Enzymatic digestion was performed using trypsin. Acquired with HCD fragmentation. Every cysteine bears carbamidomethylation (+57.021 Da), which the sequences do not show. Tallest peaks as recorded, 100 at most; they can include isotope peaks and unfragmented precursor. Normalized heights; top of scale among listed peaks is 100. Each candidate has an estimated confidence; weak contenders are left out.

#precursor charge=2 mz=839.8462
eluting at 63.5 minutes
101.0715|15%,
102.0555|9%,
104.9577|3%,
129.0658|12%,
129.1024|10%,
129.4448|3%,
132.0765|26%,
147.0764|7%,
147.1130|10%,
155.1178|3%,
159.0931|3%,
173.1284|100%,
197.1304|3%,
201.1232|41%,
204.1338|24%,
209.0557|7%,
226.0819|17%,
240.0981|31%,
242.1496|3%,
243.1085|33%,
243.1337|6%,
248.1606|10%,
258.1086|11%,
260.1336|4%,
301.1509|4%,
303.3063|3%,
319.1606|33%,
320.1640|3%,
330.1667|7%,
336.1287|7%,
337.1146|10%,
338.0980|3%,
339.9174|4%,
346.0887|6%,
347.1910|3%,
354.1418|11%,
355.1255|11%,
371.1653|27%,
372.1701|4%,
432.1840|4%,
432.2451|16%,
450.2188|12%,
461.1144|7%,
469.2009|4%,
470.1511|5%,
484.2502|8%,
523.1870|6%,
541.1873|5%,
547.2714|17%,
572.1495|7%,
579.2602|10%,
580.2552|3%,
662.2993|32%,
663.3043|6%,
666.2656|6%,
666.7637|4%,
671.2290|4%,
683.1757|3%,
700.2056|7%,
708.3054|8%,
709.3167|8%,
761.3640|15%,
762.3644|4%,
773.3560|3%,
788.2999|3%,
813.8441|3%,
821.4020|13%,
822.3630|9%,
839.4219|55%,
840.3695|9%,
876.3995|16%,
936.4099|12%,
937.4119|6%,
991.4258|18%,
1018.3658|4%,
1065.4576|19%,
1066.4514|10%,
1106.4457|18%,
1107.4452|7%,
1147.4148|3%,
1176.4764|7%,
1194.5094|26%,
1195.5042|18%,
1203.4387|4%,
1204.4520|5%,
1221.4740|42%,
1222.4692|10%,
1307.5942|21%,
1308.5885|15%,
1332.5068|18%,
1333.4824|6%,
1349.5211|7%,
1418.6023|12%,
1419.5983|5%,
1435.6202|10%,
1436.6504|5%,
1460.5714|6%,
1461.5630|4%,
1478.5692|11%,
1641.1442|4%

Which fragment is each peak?
y1 at 147.11, y2 at 204.13, y3 at 319.16, y4 at 432.25, y5 at 547.27, y6 at 662.30, y7 at 761.36, y8 at 876.40, y9 at 991.43, y10 at 1106.45, y11 at 1221.47, y12 at 1349.52, y13 at 1478.57, b2 at 201.12, b3 at 330.17, y1-H2O at 129.10, y3-H2O at 301.15, y11-NH3 at 1204.45, y12-NH3 at 1332.51, y12-H2O++ at 666.27, y13-H2O at 1460.57, a2 at 173.13, int(EQ-H2O) at 240.10, int(IE) at 243.13, int(EQ) at 258.11, int(DDD) at 346.09, int(DDDD) at 461.11, imm. Q at 101.07, imm. E at 102.06, y3 iso1 at 320.16, y6 iso1 at 663.30, y12-H2O++ iso1 at 666.76, y7 iso1 at 762.36, y10 iso1 at 1107.45, y11 iso1 at 1222.47, y13-H2O iso1 at 1461.56

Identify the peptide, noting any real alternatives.
SIEQDDDDVDDIDGK 99%

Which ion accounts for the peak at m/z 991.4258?
Peak at m/z 991.4258, assigned y9: the last 9 residues (DDVDDIDGK), charge 1+.

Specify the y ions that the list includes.
y1, y2, y3, y4, y5, y6, y7, y8, y9, y10, y11, y12 and y13.

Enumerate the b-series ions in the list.
b2 and b3.